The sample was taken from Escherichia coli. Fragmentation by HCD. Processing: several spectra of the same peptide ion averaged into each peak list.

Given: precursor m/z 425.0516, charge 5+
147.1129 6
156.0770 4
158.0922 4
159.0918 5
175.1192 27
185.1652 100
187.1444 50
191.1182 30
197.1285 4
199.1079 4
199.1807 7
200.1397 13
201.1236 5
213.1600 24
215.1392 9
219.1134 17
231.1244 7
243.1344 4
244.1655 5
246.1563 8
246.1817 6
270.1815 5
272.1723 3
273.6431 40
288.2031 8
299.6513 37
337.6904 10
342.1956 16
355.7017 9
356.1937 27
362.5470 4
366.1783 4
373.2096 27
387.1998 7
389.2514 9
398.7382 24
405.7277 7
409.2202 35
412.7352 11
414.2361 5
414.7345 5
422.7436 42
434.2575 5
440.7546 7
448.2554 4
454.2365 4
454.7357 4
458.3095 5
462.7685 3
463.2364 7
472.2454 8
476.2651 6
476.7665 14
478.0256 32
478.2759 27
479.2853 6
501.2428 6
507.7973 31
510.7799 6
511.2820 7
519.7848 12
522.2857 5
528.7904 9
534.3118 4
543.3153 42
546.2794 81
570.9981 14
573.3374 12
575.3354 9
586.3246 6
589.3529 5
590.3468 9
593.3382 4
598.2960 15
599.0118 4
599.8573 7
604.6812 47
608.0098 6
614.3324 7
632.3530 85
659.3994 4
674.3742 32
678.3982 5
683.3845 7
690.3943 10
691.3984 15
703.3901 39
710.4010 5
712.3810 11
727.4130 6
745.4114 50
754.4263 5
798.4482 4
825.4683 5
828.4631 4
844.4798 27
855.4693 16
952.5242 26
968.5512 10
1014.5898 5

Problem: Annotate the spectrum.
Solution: y1-NH3 158.09, y1 175.12, a2 185.17, int(PT) 199.11, int(AK) 200.14, b2 213.16, y2 246.16, int(GIV) 270.18, y4²⁺ 273.64, y5²⁺ 337.69, y10³⁺ 362.55, y6²⁺ 373.21, b7²⁺ 405.73, y3 409.22, y7²⁺ 422.74, y8²⁺ 479.29, int(TQRD) 501.24, y9²⁺ 507.80, y10²⁺ 543.32, y4 546.28, y15³⁺ 571.00, int(PTQRD) 598.30, y11²⁺ 599.86, y16³⁺ 604.68, y5 674.37, b6-NH3 678.40, y6 745.41, y7 844.48, y9 1014.59

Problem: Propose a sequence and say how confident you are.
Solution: VIPTQRDLLAGIVAKHYAR
Confidence: 0.99
Lower-ranked matches: -